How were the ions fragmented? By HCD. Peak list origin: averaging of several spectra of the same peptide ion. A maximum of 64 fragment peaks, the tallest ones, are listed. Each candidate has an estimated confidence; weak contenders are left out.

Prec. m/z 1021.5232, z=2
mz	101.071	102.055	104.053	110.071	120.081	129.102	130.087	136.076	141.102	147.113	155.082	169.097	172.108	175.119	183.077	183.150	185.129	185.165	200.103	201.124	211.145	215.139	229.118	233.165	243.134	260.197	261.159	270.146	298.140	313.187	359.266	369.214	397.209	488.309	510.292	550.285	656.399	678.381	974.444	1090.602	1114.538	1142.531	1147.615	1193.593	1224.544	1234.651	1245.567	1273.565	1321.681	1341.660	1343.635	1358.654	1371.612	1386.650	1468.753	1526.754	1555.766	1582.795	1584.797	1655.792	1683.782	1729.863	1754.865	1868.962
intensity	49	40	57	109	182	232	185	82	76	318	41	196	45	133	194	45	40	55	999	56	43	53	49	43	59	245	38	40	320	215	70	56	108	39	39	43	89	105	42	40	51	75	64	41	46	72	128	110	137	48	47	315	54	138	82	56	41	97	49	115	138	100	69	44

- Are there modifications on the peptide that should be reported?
  Yes. Mods: a sodium ion in place of a proton on E16.

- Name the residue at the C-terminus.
  Lysine, i.e. K.

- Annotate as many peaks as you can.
  y1 +K (147.113); y2 +L (260.197); y3 +V (359.266); y4 +E(+21.98) (510.292); y6 +PA (678.381); y10 (1090.602); y11 +G (1147.615); y12 +S (1234.651); y13 +S (1321.681); y14 +F (1468.753); y15 +N (1582.795); y16 +F (1729.863); b2 +AQ (200.103); b3 +I (313.187); b16 (1683.782); y1-H2O (129.102); y1-NH3 (130.087); b2-NH3 (183.077); a2 (172.108); a16 (1655.792); internal PA-CO (141.102); internal GP (155.082); internal PA (169.097); internal LP-CO (183.150); internal LP (211.145); internal IF-CO (233.165); internal IF (261.159); Q immonium (101.071); M immonium (104.053); F immonium (120.081)

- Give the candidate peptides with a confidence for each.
  1. AQIFNFSSGPAMLPAEVLK with a sodium ion in place of a proton (+21.982 Da); the site is not settled - very high, 99%

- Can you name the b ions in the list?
  b2, b3 and b16.

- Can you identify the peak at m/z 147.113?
  m/z 147.113 is labelled y1, which refers to the last residue (K), charge 1+.